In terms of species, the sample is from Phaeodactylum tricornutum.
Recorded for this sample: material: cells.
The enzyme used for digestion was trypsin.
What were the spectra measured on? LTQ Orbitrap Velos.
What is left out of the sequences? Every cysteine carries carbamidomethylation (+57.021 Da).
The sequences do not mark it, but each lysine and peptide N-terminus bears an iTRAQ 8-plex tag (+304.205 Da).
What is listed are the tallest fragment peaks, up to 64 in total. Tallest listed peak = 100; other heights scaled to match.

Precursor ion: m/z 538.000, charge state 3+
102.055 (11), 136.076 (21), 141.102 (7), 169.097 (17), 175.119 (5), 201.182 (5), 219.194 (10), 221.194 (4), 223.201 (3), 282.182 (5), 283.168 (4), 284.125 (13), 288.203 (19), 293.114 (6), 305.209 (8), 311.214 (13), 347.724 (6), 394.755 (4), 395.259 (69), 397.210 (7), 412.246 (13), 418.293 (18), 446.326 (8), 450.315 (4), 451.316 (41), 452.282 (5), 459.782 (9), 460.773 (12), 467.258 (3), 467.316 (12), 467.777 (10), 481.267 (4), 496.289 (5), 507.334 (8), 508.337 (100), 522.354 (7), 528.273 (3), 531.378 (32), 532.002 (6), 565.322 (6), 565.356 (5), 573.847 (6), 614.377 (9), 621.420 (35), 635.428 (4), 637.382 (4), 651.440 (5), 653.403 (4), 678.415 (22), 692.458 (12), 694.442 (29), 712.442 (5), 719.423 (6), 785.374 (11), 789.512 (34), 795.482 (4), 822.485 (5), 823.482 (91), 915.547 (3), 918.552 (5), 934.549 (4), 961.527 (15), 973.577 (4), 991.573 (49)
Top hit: LLYEPAIGK
Confidence in the match: 0.99
Modified residues: only the fixed ones
Elemental formula: C62[13C]14H126N16[15N]2O19
Bonds covered: 8 of 8
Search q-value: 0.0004
Source protein: Uncharacterized protein (PTTT1_LOCUS26265, A0A8J9X335)
Species: Phaeodactylum tricornutum
Precursor neutral mass: 1610.978 Da
Order not shown by the fragments: none
Interpreted peaks: imm. E at 102.055, imm. Y at 136.076, internal-PA-28 at 141.102, internal-PA at 169.097, internal-PAI at 282.182, internal-YE at 293.114, whole tag at 305.209, y3^2+ at 311.214, y5^2+ at 395.259, b1 at 418.293, y1 at 451.316, y6^2+ at 459.782, y2 at 508.337, b2 at 531.378, parent-18^3+ at 532.002, y3 at 621.420, y4 at 692.458, b3 at 694.442, y5 at 789.512, b4 at 823.482, y6 at 918.552, b6 at 991.573